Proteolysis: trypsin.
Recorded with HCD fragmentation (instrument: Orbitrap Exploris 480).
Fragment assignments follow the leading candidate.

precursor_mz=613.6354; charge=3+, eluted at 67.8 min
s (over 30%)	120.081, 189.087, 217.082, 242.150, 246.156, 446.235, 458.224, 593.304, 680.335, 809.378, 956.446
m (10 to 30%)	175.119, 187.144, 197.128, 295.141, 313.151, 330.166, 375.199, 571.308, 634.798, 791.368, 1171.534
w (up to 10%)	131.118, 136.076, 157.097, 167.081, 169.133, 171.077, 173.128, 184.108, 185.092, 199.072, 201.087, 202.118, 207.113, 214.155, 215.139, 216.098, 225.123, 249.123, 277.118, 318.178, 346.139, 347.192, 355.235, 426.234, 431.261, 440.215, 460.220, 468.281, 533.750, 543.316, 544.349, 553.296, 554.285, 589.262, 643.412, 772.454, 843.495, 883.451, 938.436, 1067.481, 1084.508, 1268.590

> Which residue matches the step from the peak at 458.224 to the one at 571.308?
They sit 113.084 apart, and that matches leucine or isoleucine (L/I) (residue mass 113.084).

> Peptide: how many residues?
Residue count: 16.

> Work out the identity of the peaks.
  680.335 y6
  120.081 F immonium
  217.082 b2
  809.378 y7
  446.235 y4
  956.446 y8
  242.150 int. IQ
  246.156 y2
  593.304 y5
  458.224 b4
  189.087 a2
  571.308 b5
  330.166 b3
  313.151 int. PSQ
  295.141 int. PSQ-H2O
  175.119 y1
  1171.534 y10
  375.199 y3
  791.368 y7-H2O
  634.798 y11 2+
  214.155 int. IQ-CO
  589.262 int. PSQFE
  553.296 b5-H2O
  1268.590 y11
  185.092 int. PS
  1084.508 y9
  277.118 int. FE
  249.123 int. FE-CO
  440.215 b4-H2O
  460.220 int. PSQF
  157.097 int. PS-CO
  216.098 int. SQ
  1067.481 y9-NH3
  426.234 int. QLPS
  543.316 a5
  201.087 int. AE
  554.285 b5-NH3
  167.081 int. PS-H2O
  533.750 y9-H2O 2+
  883.451 b8
  938.436 y8-H2O
  355.235 int. IQL
  199.072 b2-H2O

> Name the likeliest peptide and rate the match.
SEIQLPSQFESFAEAR
Confidence: almost certain
Likely co-fragmented peptide: TLPVLGTPSQAEVILNGK [z=3] - b2 215.139, y3 318.178, y4 431.261, y5 544.349, y6 643.412, y7 772.454, y8 843.495